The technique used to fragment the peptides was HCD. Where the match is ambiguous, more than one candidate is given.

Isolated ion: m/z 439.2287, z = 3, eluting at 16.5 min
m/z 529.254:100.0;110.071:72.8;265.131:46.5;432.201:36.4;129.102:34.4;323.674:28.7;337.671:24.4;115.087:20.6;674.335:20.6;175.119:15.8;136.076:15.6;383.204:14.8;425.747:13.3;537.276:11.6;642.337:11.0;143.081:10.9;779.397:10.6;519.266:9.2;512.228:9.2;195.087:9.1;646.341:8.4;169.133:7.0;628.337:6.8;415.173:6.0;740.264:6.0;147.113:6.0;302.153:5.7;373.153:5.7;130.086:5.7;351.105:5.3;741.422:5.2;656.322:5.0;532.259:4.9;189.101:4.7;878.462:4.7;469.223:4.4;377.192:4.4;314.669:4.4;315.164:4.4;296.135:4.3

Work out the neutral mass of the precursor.
It comes to 1314.664 Da, via (m/z − 1.00728) × 3.

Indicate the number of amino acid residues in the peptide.
12 amino acid residues.

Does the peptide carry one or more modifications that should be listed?
Yes. Modification entry: carbamidomethylation on C11.

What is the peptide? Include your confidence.
* AAGHTVHLPPC[+57.0215]R: secure, 99%

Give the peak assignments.
| m/z | ion |
|---|---|
| 110.071 | Imm-H |
| 115.087 | a2 |
| 143.081 | b2 |
| 175.119 | y1 |
| 195.087 | int GH |
| 265.131 | y4++ |
| 296.135 | int GHT |
| 337.671 | b7++ |
| 415.173 | y3-NH3 |
| 432.201 | y3 |
| 512.228 | y4-NH3 |
| 519.266 | b6-H2O |
| 529.254 | y4 |
| 537.276 | b6 |
| 642.337 | y5 |
| 646.341 | a7 |
| 656.322 | b7-H2O |
| 674.335 | b7 |
| 779.397 | y6 |
| 878.462 | y7 |